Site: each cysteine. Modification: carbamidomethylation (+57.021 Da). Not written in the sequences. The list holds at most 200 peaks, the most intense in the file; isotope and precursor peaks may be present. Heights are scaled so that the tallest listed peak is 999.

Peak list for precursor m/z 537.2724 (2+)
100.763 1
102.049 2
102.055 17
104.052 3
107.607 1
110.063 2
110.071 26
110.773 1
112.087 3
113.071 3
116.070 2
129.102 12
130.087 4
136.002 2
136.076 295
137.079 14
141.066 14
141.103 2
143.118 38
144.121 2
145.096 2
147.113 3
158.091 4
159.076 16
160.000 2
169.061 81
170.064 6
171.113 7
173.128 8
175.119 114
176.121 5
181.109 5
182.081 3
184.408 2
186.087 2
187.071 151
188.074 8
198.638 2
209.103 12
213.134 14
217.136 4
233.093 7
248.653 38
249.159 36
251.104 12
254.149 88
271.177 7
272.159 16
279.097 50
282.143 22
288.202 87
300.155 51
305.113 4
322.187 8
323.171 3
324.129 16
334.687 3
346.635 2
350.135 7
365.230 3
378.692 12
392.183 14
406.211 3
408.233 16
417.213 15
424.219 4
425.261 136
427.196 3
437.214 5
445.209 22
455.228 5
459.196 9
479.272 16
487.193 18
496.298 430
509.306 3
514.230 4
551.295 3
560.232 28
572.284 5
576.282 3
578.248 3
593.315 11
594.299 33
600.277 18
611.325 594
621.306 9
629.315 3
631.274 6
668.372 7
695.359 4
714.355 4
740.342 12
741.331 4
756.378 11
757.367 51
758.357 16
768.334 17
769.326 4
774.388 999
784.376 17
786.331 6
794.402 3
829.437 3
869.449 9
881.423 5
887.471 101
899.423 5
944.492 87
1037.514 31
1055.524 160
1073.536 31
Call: EGIYDAHIR
Conf.: 99%
Other possibilities: nothing close
Formula: C47H72N14O15; Error: +0.1 ppm; Cleavages seen: 8 of 8; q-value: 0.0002; Order taken from the database: none
Fragment matches: 175.119: y1; 288.202: y2; 425.261: y3; 496.298: y4; 248.653: y4^2+; 611.325: y5; 774.388: y6; 887.471: y7; 944.492: y8; 187.071: b2; 300.155: b3; 578.248: b5; 899.423: b8; 158.091: y1-NH3; 271.177: y2-NH3; 408.233: y3-NH3; 479.272: y4-NH3; 593.315: y5-H2O; 594.299: y5-NH3; 756.378: y6-H2O; 757.367: y6-NH3; 378.692: y6-H2O^2+; 169.061: b2-H2O; 282.143: b3-H2O; 445.209: b4-H2O; 560.232: b5-H2O; 631.274: b6-H2O; 768.334: b7-H2O; 102.055: a1; 159.076: a2; 272.159: a3; 1073.536: precursor; 143.118: int(GI-CO); 171.113: int(GI); 181.109: int(AH-CO); 209.103: int(AH); 251.104: int(YD-CO); 279.097: int(YD); 322.187: int(AHI); 324.129: int(DAH); 350.135: int(YDA); 392.183: int(IYD); 437.214: int(DAHI); 487.193: int(YDAH); 110.071: immonium H; 112.087: immonium R-NH3; 136.076: immonium Y; 137.079: immonium Y M+1; 144.121: int(GI-CO) M+1; 170.064: b2-H2O M+1; 176.121: y1 M+1; 188.074: b2 M+1

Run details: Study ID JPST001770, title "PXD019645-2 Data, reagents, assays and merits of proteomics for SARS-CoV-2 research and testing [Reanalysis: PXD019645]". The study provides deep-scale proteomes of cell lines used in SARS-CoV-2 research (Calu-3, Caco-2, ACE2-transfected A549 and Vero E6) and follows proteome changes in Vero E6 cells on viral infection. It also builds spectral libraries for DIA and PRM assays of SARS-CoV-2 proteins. Proteolytic enzyme: trypsin. Instrument: Orbitrap Fusion Lumos.